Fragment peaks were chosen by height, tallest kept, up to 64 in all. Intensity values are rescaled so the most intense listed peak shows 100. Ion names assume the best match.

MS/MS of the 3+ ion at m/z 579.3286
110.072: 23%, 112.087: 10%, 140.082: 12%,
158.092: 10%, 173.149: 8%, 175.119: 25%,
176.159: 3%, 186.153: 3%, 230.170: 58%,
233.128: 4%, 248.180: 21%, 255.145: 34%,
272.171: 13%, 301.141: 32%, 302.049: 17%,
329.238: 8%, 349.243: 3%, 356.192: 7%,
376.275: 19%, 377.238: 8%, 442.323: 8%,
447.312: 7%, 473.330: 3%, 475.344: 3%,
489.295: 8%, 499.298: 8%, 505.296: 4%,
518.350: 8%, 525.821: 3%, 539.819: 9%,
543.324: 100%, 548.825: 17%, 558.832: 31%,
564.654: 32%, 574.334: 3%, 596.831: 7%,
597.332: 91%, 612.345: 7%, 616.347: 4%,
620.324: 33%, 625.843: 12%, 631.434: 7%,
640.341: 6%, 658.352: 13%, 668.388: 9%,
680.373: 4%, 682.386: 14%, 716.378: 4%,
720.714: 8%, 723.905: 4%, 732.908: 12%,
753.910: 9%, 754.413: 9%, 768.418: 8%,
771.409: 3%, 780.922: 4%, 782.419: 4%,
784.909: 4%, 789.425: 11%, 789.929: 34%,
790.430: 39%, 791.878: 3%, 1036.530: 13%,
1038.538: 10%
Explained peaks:
175.119 → y1 +R
272.171 → y2 +P
543.324 → y5 +GIT
658.352 → y6 +N[+0.9840]
558.832 → y8++ +K[+229.1629]T
616.347 → y9++ +N[+0.9840]
680.373 → y10++ +Q
377.238 → b1 +[+229.1629]-F
505.296 → b2 +Q
620.324 → b3 +N[+0.9840]
489.295 → b4++ +K[+229.1629]
539.819 → b5++ +T
597.332 → b6++ +N[+0.9840]
625.843 → b7++ +G
682.386 → b8++ +I
732.908 → b9++ +T
158.092 → y1-NH3
255.145 → y2-NH3
356.192 → y3-NH3
640.341 → y6-H2O
723.905 → b9-H2O++
349.243 → a1
112.087 → immonium R-NH3
230.170 → tag ion
Hits: {"[+229.1629]-FQN[+0.9840]K[+229.1629]TN[+0.9840]GITPR": 0.99}
Calculated monoisotopic mass: 1734.9670 Da
Matched intensity: 54%
Bonds covered: 10 of 10
Source protein: Glycogen phosphorylase, muscle form (PYGM, P00489)
Observed mass: 1734.964 Da
Order not shown by the fragments: none

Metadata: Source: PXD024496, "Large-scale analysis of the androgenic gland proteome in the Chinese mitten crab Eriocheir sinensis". The sample was obtained from Eriocheir sinensis. Conditions of this sample: material: androgenic gland. Digest: trypsin. Which instrument and fragmentation? Q Exactive HF and HCD.